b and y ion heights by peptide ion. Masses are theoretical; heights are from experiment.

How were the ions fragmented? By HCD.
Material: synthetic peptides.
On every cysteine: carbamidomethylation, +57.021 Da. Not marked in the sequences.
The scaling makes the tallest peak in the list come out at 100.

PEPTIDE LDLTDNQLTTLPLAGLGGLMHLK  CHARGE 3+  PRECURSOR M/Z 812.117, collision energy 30
147.113 3 y1
229.118 27 b2
260.197 6 y2
342.202 8 b3
397.256 13 y3
434.757 2 y8++
443.250 8 b4
498.787 3 y10++
528.296 12 y4
558.277 6 b5
603.855 58 y12++
660.397 6 y13++
672.320 6 b6
698.402 14 y6
755.423 53 y7
761.445 7 y15++
800.378 15 b7
817.987 3 y16++
868.507 10 y8
913.463 10 b8
925.529 59 y9
996.566 46 y10
1014.510 2 b9
1047.075 3 y20++
1109.650 13 y11
1115.558 7 b10
1206.703 100 y12
1228.642 5 b11
1319.787 7 y13
1420.834 7 y14
1521.882 6 y15
1566.837 2 b15

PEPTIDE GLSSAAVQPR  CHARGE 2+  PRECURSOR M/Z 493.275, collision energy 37
171.113 39 b2
175.119 98 y1
258.145 8 b3
272.172 34 y2
321.190 2 y6++
400.230 29 y3
416.214 6 b5
499.299 57 y4
570.336 100 y5
641.373 70 y6
728.405 56 y7
815.437 91 y8

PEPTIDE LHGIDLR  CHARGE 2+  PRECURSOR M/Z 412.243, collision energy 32
175.119 12 y1
251.150 37 b2
288.203 100 y2
308.172 8 b3
355.701 38 y6++
403.230 4 y3
516.314 4 y4
536.283 4 b5
573.336 75 y5
710.394 8 y6

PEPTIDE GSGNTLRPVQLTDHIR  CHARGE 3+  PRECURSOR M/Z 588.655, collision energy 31
145.061 21 b2
175.119 18 y1
213.135 3 y3++
270.648 3 y4++
288.203 3 y2
316.125 3 b4
321.172 9 y5++
377.714 9 y6++
392.209 3 b8++
417.173 3 b5
425.262 42 y3
441.743 9 y7++
505.773 9 b10++
539.804 16 y9++
540.289 35 y4
617.854 26 y10++
641.337 56 y5
674.396 54 y11++
686.358 15 b7
724.920 75 y12++
754.421 42 y6
781.942 31 y13++
810.452 100 y14++
882.479 24 y7
1010.538 13 b10
1078.600 12 y9